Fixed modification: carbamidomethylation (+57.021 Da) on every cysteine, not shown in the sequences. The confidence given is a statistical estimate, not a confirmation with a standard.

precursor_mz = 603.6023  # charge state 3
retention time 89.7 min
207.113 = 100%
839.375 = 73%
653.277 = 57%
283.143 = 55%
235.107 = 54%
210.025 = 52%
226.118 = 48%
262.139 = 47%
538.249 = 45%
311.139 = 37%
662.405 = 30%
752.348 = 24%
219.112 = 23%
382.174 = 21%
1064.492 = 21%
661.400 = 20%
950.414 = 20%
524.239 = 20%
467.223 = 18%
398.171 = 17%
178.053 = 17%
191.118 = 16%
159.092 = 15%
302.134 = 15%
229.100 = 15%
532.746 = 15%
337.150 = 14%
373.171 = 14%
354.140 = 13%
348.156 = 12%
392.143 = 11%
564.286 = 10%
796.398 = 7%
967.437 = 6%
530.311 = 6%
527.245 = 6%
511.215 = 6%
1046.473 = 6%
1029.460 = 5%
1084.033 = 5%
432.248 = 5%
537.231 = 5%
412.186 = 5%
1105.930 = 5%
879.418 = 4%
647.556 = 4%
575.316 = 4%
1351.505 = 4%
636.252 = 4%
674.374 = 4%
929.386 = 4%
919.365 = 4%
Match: AYYFAEPQSVDFEDK (90%)
Calculated mass: 1807.7941 Da | Error: -5.0 ppm | Explained intensity: 74% | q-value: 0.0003 | Protein match: Heparin cofactor 2 (LOC106580206, A0A1S3NM66) | Precursor neutral mass: 1807.785 Da
Marked peaks: a2 (207.113) | y7 (839.375) | y5 (653.277) | internal-YF-CO (283.143) | b2 (235.107) | internal-PQ (226.118) | y2 (262.139) | y4 (538.249) | internal-YF (311.139) | y6 (752.348) | internal-FA (219.112) | internal-YFA (382.174) | y9 (1064.492) | y8-NH3 (950.414) | y9-NH3²⁺ (524.239) | b3 (398.171) | internal-FA-CO (191.118) | internal-SVD (302.134) | y9²⁺ (532.746) | y3-H2O (373.171) | internal-FAE (348.156) | internal-DFE (392.143) | y8 (967.437) | internal-PQSVD (527.245) | internal-YFAE (511.215) | y9-H2O (1046.473) | y5-NH3 (636.252)

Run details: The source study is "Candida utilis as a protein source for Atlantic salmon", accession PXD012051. Source organism: Salmo salar. Sample details: material: blood plasma. The digesting enzyme was trypsin. Spectrometer: Q Exactive.